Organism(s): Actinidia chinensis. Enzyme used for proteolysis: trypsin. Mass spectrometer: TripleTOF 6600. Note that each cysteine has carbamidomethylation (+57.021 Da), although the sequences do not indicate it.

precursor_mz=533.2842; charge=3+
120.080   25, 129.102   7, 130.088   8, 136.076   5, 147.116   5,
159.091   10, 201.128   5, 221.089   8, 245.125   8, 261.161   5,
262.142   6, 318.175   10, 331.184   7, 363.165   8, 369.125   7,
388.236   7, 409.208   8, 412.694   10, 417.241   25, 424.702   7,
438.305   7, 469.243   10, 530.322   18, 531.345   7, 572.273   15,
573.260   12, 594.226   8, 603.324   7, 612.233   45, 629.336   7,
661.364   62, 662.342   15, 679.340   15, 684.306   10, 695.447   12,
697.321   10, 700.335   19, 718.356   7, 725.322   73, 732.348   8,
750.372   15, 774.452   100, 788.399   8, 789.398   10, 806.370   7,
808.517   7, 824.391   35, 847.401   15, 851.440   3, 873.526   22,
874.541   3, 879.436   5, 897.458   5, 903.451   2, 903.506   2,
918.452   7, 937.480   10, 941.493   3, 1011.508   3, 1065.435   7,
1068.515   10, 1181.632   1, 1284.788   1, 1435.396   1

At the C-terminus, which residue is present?
K (lysine).

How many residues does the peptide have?
15 residues long.

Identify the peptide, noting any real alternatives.
  GHTDSNIVIMLVGNK	99%

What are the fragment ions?
  129.102 y1-H2O
  130.088 y1-NH3
  147.116 y1
  318.175 y3
  331.184 y6^2+
  363.165 b7^2+
  412.694 b8^2+
  417.241 y4
  469.243 b9^2+
  530.322 y5
  594.226 b6-H2O
  612.233 b6
  661.364 y6
  697.321 a7
  725.322 b7
  774.452 y7
  806.370 b8-H2O
  824.391 b8
  873.526 y8
  937.480 b9
  1068.515 b10